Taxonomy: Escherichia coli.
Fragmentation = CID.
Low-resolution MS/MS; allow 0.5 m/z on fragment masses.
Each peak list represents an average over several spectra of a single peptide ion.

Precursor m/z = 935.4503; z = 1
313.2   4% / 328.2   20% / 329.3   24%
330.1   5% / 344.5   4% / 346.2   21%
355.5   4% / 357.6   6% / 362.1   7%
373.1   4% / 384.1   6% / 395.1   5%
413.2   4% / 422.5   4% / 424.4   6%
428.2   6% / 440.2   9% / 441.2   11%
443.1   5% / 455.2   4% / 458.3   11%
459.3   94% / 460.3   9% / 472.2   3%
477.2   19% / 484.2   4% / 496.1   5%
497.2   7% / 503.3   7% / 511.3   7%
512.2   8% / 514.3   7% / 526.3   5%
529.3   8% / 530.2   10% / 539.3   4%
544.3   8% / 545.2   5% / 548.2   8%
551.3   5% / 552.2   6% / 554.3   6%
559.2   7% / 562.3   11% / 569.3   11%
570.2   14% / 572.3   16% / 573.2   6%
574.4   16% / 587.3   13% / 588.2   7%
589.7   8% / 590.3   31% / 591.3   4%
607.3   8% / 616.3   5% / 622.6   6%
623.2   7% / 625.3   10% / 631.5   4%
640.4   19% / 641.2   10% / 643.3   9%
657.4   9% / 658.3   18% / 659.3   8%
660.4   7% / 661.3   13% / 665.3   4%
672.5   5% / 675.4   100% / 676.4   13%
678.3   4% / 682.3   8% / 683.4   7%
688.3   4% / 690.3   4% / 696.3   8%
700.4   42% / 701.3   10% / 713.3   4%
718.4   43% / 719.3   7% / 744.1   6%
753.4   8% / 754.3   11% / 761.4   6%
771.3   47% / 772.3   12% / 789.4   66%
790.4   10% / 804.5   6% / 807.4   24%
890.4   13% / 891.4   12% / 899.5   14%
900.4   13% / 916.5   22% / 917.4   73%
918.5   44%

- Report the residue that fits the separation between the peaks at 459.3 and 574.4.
  Observed difference: 115.1. Matching residue: aspartate (D). Residue mass: 115.0.

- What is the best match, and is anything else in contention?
  METDLQAK
Est. probability: 99%

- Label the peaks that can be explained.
  346.2 -> y3, 459.3 -> y4, 574.4 -> y5, 675.4 -> y6, 477.2 -> b4, 590.3 -> b5, 718.4 -> b6, 789.4 -> b7, 328.2 -> y3-H2O, 657.4 -> y6-H2O, 572.3 -> b5-H2O, 700.4 -> b6-H2O, 771.3 -> b7-H2O, 562.3 -> a5, 917.4 -> p-H2O, 460.3 -> y4 isotope, 573.2 -> b5-H2O isotope, 591.3 -> b5 isotope, 676.4 -> y6 isotope, 701.3 -> b6-H2O isotope, 719.3 -> b6 isotope, 772.3 -> b7-H2O isotope, 790.4 -> b7 isotope

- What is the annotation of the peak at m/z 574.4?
  At m/z 574.4 the ion is y5, which denotes the last 5 residues (DLQAK), charge 1+.

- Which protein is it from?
  Chaperone protein Skp (skp, P0AEU7), residues 60 to 67.

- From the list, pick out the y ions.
  y3, y4, y5 and y6.